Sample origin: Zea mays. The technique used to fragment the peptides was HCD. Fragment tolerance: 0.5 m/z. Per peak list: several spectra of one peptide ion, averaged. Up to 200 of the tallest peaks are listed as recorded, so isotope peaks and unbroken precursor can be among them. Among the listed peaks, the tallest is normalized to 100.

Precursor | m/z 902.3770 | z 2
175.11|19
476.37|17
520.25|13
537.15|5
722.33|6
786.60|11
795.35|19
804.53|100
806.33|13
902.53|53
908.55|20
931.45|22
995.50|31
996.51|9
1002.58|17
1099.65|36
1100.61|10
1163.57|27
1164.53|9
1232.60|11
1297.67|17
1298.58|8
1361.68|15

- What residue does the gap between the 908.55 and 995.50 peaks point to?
  Observed 86.95, residue mass 87.03, matched to serine (S).

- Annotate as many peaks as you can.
  y4 at 520.25; y6 +QM(+15.99) at 795.35; y7 +L at 908.55; y8 +S at 995.50; y10 +PA at 1163.57; y11-H3PO4 at 1232.60; y12-H3PO4 at 1361.68; y14-H2O++ at 806.33; b2 or y1 at 175.11; y8 isotope at 996.51; y10 isotope at 1164.53

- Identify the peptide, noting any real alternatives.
  SSGIES(+79.97)PASLQM(+15.99)EDTR
ID confidence: very likely
Other possibilities: SS(+79.97)GIESPASLQM(+15.99)EDTR (long shot); S(+79.97)SGIESPASLQM(+15.99)EDTR (long shot)
The doubt is over which residue is modified.

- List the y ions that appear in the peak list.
  y4, y6, y7, y8 and y10.

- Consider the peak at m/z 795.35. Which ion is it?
  The signal at m/z 795.35 is annotated y6: the last 6 residues (QMEDTR), charge 1+.